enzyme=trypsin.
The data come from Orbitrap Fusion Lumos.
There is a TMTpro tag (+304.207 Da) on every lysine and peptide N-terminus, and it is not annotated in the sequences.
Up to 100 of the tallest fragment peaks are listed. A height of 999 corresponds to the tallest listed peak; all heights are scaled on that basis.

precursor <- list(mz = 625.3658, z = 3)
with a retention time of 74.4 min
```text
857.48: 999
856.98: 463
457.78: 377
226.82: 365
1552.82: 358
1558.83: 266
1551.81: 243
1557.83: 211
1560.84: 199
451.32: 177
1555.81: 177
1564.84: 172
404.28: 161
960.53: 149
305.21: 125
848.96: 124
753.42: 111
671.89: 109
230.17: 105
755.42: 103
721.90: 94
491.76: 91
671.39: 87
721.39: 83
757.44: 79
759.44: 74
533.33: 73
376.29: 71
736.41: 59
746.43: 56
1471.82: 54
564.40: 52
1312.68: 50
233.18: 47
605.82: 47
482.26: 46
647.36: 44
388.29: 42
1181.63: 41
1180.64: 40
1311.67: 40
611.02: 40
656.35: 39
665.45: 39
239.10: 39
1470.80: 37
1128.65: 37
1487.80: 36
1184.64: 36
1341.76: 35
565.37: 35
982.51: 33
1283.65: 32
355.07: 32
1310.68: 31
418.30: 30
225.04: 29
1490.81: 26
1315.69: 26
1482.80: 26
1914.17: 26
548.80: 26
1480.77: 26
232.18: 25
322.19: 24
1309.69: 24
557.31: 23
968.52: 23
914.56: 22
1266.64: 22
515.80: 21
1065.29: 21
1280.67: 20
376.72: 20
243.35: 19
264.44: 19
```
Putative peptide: unassigned
Precursor neutral mass: 1873.076 Da